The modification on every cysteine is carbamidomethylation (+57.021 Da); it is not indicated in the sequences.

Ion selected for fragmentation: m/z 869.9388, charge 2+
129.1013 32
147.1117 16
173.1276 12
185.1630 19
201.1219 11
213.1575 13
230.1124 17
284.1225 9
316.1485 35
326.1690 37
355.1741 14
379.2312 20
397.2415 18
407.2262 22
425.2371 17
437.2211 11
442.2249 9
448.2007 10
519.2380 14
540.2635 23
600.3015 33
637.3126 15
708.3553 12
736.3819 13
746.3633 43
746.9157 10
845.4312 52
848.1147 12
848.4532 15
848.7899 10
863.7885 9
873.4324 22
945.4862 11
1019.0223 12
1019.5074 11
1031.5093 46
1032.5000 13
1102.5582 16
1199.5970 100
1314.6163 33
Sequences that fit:
  [-17.0265]-QLTVDPAWVNLADDAK: very high
Modified residues: cyclisation to pyroglutamate on the N-terminus; Chemical formula: C78H119N19O26; Mass error: +3.3 ppm; Matched intensity: 70%; Bonds covered: 10 of 15; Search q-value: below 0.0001; Order not fixed by the main ion series: Q1-T3, N10-L11, D13-A15
Peak annotations: 129.1013 [y1-H2O], 147.1117 [y1], 201.1219 [y2-NH3], 284.1225 [int DPA], 316.1485 [y3-NH3], 326.1690 [b3], 355.1741 [int PAW], 397.2415 [a4], 407.2262 [b4-H2O], 425.2371 [b4], 448.2007 [y4], 519.2380 [y5], 540.2635 [b5], 600.3015 [y11++], 637.3126 [b6], 708.3553 [b7], 746.3633 [y7], 845.4312 [y8], 1031.5093 [y9], 1199.5970 [y11], 1314.6163 [y12]

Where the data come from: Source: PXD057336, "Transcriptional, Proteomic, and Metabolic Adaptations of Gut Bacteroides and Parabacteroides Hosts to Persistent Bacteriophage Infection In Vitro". The study asks how gut Bacteroides and Parabacteroides hosts adapt to persistent phage infection (crAss-like and other phages), allowing phage and host to coexist. Four phage-host pairs were serially co-cultured with phage, or without phage as controls, for 5 days in FAB medium, with 4 biological replicates each. Cell pellets and culture supernatants were collected at mid-log phase on day 5 for proteomics. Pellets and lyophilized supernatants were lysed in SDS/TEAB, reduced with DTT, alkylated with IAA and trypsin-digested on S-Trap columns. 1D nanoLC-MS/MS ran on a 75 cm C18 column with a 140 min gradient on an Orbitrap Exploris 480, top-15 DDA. The protease used was trypsin. Instrument: Orbitrap Exploris 480; fragmentation: HCD.